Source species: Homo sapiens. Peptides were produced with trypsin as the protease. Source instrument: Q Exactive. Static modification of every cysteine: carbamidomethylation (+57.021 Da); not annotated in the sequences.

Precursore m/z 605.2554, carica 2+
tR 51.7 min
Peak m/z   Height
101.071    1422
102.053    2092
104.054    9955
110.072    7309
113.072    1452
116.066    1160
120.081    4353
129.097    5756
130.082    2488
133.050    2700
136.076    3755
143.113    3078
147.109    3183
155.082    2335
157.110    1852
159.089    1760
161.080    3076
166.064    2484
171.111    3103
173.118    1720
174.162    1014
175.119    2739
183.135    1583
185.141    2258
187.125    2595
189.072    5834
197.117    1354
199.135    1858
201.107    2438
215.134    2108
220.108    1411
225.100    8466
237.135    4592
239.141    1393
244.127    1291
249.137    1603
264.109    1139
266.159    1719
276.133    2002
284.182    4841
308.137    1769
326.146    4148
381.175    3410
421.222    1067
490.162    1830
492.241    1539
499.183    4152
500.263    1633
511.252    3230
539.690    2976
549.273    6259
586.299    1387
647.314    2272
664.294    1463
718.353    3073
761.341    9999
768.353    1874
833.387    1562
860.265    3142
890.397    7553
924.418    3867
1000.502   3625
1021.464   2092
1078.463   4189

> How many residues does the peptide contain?
Length: 11 residues.

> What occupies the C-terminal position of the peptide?
Residue: lysine (K).

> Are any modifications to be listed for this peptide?
The answer is no.

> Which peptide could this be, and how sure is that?
1) MGMGDAFSEHK (99%)

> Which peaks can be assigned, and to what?
104.054 → immonium M
110.072 → immonium H
120.081 → immonium F
189.072 → b2
647.314 → y5
718.353 → y6
833.387 → y7
890.397 → y8
1078.463 → y10

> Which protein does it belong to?
Serpin B13 (SERPINB13, Q9UIV8), residues 303 to 313.

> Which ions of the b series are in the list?
b2.

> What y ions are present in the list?
y5, y6, y7, y8 and y10.

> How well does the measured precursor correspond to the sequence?
The theoretical value, m/z 605.2550, yields a relative error of +0.7 ppm.